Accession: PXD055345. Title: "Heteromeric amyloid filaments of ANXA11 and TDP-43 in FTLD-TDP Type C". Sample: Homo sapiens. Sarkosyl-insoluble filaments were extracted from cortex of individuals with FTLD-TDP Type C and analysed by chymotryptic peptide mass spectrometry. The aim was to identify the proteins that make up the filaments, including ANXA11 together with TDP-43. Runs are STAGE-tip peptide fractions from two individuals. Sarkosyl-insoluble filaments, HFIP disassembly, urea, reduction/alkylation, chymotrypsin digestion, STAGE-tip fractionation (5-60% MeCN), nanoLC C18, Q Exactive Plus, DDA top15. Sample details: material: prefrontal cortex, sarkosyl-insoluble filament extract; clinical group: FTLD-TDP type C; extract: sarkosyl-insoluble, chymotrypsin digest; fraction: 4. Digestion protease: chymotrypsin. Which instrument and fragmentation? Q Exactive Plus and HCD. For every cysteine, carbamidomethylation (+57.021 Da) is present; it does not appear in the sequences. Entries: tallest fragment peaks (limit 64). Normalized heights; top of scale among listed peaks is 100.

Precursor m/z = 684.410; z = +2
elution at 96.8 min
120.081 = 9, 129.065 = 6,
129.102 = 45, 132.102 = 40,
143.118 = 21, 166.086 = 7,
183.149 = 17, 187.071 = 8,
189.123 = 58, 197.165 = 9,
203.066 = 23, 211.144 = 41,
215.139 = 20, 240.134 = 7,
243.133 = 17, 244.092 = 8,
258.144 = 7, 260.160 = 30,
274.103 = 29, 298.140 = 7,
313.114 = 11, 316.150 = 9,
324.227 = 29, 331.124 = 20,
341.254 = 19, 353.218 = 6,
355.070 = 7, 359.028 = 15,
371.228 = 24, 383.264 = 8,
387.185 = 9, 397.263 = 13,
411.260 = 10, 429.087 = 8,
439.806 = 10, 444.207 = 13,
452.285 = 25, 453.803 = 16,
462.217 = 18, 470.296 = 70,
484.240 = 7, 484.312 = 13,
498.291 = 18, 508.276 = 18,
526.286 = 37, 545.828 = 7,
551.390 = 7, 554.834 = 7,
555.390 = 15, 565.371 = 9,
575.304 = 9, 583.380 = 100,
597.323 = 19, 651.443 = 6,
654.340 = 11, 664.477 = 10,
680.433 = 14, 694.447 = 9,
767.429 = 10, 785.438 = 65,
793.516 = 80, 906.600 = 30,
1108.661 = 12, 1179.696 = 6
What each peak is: 132.102 [y1]; 189.123 [y2]; 260.160 [y3]; 462.217 [y5]; 575.304 [y6]; 785.438 [y8]; 243.133 [b2]; 371.228 [b3]; 470.296 [b4]; 583.380 [b5]; 680.433 [b6]; 793.516 [b7]; 397.263 [b7++]; 906.600 [b8]; 453.803 [b8++]; 1108.661 [b10]; 554.834 [b10++]; 1179.696 [b11]; 444.207 [y5-H2O]; 767.429 [y8-H2O]; 353.218 [b3-H2O]; 452.285 [b4-H2O]; 565.371 [b5-H2O]; 545.828 [b10-H2O++]; 215.139 [a2]; 555.390 [a5]; 129.065 [AG internal]; 183.149 [IP-CO internal]; 187.071 [DA internal]; 203.066 [SD internal]; 211.144 [IP internal]; 240.134 [EK-H2O internal]; 244.092 [DAG internal]; 258.144 [EK internal]; 274.103 [SDA internal]; 298.140 [ISD-H2O internal]; 316.150 [ISD internal]; 324.227 [IPL internal]; 331.124 [SDAG internal]; 341.254 [KVI internal]; 387.185 [ISDA internal]; 411.260 [PLIS internal]; 526.286 [PLISD internal]; 597.323 [PLISDA internal]
Ranked matches: {"LEKVIPLISDAGL": "99%"}
Modifications: none
Theoretical neutral mass: 1366.8072 Da
Intensity explained: 80%
Cleavages seen: 10 of 12
From protein: LETM1 domain-containing protein 1 (LETMD1, Q6P1Q0)
Protein positions: 198-210
Species: Homo sapiens
Measured neutral mass: 1366.805 Da
Order not shown by the fragments: L1-E2, S9-D10